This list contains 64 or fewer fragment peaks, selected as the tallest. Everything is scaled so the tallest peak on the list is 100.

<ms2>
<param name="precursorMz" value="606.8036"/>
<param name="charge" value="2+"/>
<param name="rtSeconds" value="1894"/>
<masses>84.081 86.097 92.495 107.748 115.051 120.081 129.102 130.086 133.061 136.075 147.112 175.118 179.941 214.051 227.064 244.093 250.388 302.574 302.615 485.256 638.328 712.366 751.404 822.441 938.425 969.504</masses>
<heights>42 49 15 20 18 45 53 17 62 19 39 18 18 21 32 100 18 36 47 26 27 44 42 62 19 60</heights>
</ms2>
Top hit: DQFALYRGDK
Probability: 0.99
Modified residues: none; Mass error: -0.7 ppm; Intensity explained: 65%; Backbone bonds with an ion: 5 of 9; Organism: Aspergillus brasiliensis; Neutral mass: 1211.593 Da; Residues the ladder does not order: D1-Q2, Y6-D9
Fragment matches: imm. K-NH3 at 84.081, imm. L/I at 86.097, imm. F at 120.081, y1-H2O at 129.102, y1-NH3 at 130.086, imm. Y at 136.075, y1 at 147.112, b2-NH3 at 227.064, b2 at 244.093, y8^2+ at 485.256, y5 at 638.328, y6 at 751.404, y7 at 822.441, y8 at 969.504

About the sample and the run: Species sampled: Aspergillus brasiliensis CBS 101740. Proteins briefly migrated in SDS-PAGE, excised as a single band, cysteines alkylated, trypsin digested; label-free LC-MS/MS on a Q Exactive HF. The proteins were cleaved with trypsin. The mass spectrometer was Q Exactive HF.